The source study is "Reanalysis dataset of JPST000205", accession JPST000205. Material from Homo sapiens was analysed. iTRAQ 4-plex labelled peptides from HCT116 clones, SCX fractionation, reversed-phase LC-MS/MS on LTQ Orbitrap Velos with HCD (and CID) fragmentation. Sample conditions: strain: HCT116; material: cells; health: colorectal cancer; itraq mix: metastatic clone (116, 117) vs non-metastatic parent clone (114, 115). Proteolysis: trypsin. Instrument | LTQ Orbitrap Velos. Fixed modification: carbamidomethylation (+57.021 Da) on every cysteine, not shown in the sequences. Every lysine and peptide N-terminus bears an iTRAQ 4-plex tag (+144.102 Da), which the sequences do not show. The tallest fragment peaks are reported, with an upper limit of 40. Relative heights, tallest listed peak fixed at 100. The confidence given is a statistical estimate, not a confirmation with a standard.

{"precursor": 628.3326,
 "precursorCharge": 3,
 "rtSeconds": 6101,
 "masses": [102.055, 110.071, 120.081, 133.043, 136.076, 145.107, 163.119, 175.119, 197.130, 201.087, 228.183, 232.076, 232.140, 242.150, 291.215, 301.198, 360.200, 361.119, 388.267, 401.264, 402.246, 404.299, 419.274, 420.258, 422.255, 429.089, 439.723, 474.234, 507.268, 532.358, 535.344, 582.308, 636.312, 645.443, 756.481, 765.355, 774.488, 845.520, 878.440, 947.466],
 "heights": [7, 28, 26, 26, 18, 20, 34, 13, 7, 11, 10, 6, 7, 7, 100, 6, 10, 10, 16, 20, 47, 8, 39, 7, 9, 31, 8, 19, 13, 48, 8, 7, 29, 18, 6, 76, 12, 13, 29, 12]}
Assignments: y1+ +K 291.215 | y2+ +Q 419.274 | y3+ +L 532.358 | y4+ +L 645.443 | y5+ +E 774.488 | y6+ +A 845.520 | b1+ +S 232.140 | b2+ +Q 360.200 | b3+ +F 507.268 | b4+ +E 636.312 | b5+ +E 765.355 | b6+ +L 878.440 | y2-H2O+ 401.264 | y2-NH3+ 402.246 | y5-H2O+ 756.481 | int(AE) 201.087 | int(CA) 232.076 | int(LQ) 242.150 | int(CAE) 361.119 | imm. E 102.055 | imm. F 120.081 | imm. C(cam) 133.043
Leading candidate: SQFEELCAELLQK
Posterior probability: 0.99
Mods: only the fixed ones; Elemental formula: C77[13C]6H135N19[15N]2O26S; Calculated mass: 1881.9750 Da; Intensity explained: 68%; Cleavages seen: 12 of 12; Source protein: Heat shock protein 105 kDa (HSPH1, Q92598); Order not shown by the fragments: none